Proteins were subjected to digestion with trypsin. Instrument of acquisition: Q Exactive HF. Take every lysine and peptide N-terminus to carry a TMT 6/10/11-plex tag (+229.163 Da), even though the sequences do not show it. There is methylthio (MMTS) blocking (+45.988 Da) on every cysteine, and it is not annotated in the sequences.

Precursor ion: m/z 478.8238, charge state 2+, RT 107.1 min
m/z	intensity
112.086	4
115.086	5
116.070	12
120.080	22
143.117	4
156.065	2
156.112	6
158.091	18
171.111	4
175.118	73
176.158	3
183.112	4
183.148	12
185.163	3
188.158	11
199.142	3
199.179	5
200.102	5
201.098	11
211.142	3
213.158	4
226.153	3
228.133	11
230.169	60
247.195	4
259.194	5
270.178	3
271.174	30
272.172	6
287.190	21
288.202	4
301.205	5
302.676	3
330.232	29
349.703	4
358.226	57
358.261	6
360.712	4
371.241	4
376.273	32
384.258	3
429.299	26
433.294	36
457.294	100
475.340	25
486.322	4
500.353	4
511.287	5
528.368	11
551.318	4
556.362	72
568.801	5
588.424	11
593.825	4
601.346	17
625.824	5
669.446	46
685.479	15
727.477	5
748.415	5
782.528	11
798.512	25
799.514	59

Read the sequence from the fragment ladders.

Precursor (2+) at m/z 478.8238: neutral mass 955.633 Da.

Starting from water plus a proton (19.018), the y series reads from the C-terminus:
y1 175.118: +156.100 = R
y2 288.202: +113.084 = L/I
y4 500.353: +212.151 = a mass that would fit L/I + V
Interval from the last y ion to the full peptide (MH+): 456.29 = a mass that would fit A + R, or L/I + N, or Q + V, after taking off the terminal +229.16

b ladder from the N-terminus, baseline proton = 1.007:
b1 287.190: +286.183 = G with the terminal +229.16
b2 358.226: +71.036 = A
b3 457.294: +99.068 = V
b4 556.362: +99.068 = V
b5 669.446: +113.084 = L/I
b6 782.528: +113.082 = L/I
Step from the last b ion to MH+ less water: 156.10 = R

The peptide GAVVILR is the match, with a theoretical mass of 955.638 Da. The mass differences alone cannot distinguish L from I.

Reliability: fairly confident, 95%
Ions assigned: 112.086 Imm-R-NH3, 143.117 AV-CO internal, 158.091 y1-NH3, 171.111 AV internal, 175.118 y1, 185.163 VI-CO internal, 199.142 VV internal, 213.158 VI internal, 230.169 tag ion, 259.194 a1, 270.178 AVV internal, 271.174 y2-NH3, 287.190 b1, 288.202 y2, 330.232 a2, 358.226 b2, 384.258 y3-NH3, 429.299 a3, 457.294 b3, 500.353 y4, 528.368 a4, 556.362 b4, 669.446 b5, 782.528 b6